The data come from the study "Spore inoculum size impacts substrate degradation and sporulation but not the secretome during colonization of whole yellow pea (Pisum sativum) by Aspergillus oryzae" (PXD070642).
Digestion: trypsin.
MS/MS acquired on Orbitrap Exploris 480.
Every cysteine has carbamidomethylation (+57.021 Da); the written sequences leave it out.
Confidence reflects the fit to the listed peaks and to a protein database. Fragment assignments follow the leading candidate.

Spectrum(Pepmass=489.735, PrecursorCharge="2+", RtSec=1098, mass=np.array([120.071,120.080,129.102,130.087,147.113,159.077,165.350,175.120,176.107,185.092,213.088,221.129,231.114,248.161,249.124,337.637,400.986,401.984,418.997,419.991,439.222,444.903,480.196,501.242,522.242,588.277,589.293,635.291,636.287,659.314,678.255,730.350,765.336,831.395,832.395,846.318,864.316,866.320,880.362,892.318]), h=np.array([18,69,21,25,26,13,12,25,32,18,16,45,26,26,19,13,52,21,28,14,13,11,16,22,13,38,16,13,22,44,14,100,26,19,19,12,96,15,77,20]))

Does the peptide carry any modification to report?
No, none to report.

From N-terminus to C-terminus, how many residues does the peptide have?
The peptide has 9 residues.

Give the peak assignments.
175.12 is y(1) +R; 501.24 is y(4) +NPD; 588.28 is y(5) +S; 659.31 is y(6) +A; 730.35 is y(7) +A; 831.40 is y(8) +T; 249.12 is b(2) +FT; 231.11 is b(2)-H2O; 221.13 is a(2); 120.08 is imm(F); 832.40 is y(8) iso1

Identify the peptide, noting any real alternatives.
FTAASNPDR (99%)

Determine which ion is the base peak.
The annotation at m/z 730.350 is y(7), which stands for the last 7 residues (AASNPDR), charge 1+.

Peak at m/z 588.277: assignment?
The signal at m/z 588.277 is annotated y(5): the last 5 residues (SNPDR), charge 1+.

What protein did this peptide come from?
hydroxyacid-oxoacid transhydrogenase (AO090003000243, Q2ULW4, Aspergillus oryzae), residues 396 to 404.

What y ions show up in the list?
y1, y4, y5, y6, y7 and y8.